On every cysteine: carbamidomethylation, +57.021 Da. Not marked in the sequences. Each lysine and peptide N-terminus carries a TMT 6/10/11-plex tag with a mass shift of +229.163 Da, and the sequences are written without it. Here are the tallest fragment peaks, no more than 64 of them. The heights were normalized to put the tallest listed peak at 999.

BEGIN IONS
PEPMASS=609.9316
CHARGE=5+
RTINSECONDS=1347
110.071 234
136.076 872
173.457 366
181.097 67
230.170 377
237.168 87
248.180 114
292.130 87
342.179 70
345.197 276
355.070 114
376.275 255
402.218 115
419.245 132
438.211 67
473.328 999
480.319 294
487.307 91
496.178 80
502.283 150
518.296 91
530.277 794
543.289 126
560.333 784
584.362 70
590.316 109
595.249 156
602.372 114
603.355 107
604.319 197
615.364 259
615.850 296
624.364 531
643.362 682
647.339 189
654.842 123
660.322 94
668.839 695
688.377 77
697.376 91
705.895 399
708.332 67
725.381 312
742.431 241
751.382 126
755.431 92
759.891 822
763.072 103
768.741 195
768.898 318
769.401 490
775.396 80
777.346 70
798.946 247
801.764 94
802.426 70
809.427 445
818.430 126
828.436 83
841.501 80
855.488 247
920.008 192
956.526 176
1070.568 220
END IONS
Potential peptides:
  N(deam)GQLVVDNHEISVYQCKEPK [very high]
Mods: deamidation on N1; Chemical formula: C125[13C]12H220N31[15N]3O41S; Share of listed intensity explained: 86%; Protein: Glyceraldehyde-3-phosphate dehydrogenase, testis-specific (GAPDHS, O14556); Organism: Homo sapiens; Residues the ladder does not order: none
Peak assignments:
  376.275 y1
  473.328 y2
  237.168 y2²⁺
  602.372 y3
  480.319 y4²⁺
  560.333 y5²⁺
  624.364 y6²⁺
  705.895 y7²⁺
  755.431 y8²⁺
  798.946 y9²⁺
  855.488 y10²⁺
  920.008 y11²⁺
  697.376 y13³⁺
  768.741 y15³⁺
  801.764 y16³⁺
  345.197 b1
  402.218 b2
  530.277 b3
  643.362 b4
  742.431 b5
  841.501 b6
  956.526 b7
  1070.568 b8
  604.319 b9²⁺
  668.839 b10²⁺
  725.381 b11²⁺
  768.898 b12²⁺
  818.430 b13²⁺
  584.362 y3-H2O
  615.364 y6-H2O²⁺
  615.850 y6-NH3²⁺
  660.322 b10-NH3²⁺
  759.891 b12-H2O²⁺
  809.427 b13-H2O²⁺
  502.283 a3
  292.130 int(YQ)
  487.307 int(KE)
  496.178 int(DNHE)
  518.296 int(CK)
  647.339 int(CKE)
  775.396 int(QCKE)
  110.071 H immonium
  136.076 Y immonium
  230.170 intact tag
  769.401 b12²⁺ 13C

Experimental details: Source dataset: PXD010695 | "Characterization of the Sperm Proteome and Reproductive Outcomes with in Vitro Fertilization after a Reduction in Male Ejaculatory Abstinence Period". Material from Homo sapiens was analysed. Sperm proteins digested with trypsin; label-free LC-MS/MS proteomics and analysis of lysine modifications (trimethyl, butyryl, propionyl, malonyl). Sample conditions: material: sperm from semen; clinical group: normal. The proteins had been digested by trypsin. Mass spectrometer: Orbitrap Fusion. Fragmentation method: HCD.